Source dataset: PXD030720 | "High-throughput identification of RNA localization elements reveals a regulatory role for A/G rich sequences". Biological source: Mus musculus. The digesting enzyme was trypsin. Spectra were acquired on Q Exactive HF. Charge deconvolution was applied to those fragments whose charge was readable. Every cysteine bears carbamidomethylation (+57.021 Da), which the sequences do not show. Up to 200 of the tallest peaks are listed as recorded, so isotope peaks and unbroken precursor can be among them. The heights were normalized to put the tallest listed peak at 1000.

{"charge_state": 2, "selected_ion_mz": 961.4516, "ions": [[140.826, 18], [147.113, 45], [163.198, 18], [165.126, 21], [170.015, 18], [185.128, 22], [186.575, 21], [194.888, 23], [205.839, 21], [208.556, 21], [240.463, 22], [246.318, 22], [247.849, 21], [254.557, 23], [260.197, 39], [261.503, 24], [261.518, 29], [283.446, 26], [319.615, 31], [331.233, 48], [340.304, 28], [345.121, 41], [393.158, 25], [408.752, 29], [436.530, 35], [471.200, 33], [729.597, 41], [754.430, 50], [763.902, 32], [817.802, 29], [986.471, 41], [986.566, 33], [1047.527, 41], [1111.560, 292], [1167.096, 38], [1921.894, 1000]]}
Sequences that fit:
1) [+42.0106]-MNGTLDHPDQPDLDAIK, 90%
PTMs: acetylation on the N-terminus
Elemental formula: C81H128N22O30S
Intensity explained: 64%
Bond coverage: 5 of 16
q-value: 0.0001
Taxon: Mus musculus
Neutral mass: 1920.889 Da
Order taken from the database: M1-G3, T4-H7, P8-D14
Interpreted peaks:
mz,ion
147.113,y1
260.197,y2
331.233,y3
1111.560,y10
345.121,b3
1921.894,p